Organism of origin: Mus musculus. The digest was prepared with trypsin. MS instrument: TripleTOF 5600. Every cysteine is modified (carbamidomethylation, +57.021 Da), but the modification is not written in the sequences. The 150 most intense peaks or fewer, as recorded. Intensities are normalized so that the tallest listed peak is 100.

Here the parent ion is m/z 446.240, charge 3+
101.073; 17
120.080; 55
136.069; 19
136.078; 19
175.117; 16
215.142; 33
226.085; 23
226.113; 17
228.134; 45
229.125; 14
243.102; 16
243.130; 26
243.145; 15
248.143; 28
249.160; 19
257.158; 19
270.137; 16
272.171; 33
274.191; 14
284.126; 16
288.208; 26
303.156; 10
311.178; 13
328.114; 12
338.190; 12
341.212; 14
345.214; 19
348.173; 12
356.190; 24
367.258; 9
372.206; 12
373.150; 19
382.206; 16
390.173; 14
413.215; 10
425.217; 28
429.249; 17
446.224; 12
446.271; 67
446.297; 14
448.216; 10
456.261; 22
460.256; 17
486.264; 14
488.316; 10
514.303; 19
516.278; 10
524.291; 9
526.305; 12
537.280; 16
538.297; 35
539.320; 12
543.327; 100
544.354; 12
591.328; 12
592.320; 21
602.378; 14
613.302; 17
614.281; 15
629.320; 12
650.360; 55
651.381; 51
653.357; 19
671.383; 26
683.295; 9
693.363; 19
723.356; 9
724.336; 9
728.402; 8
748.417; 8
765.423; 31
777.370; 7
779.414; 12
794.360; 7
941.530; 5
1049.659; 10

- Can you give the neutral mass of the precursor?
  Using (m/z − 1.00728) × 3, the mass is 1335.698 Da.

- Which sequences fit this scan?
  * INQFYGAPTAVR (confidence 99%)

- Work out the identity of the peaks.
  543.327: y5, 120.080: imm F, 228.134: b2, 272.171: y5²⁺, 671.383: y7, 356.190: b3, 136.078: imm Y, 257.158: y2-NH3, 429.249: y4-NH3, 175.117: y1, 274.191: y2, 526.305: y5-NH3, 338.190: b3-H2O, 723.356: b6, 777.370: b7-NH3

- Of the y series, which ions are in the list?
  y1, y2, y5 and y7.

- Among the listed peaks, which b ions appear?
  b2, b3 and b6.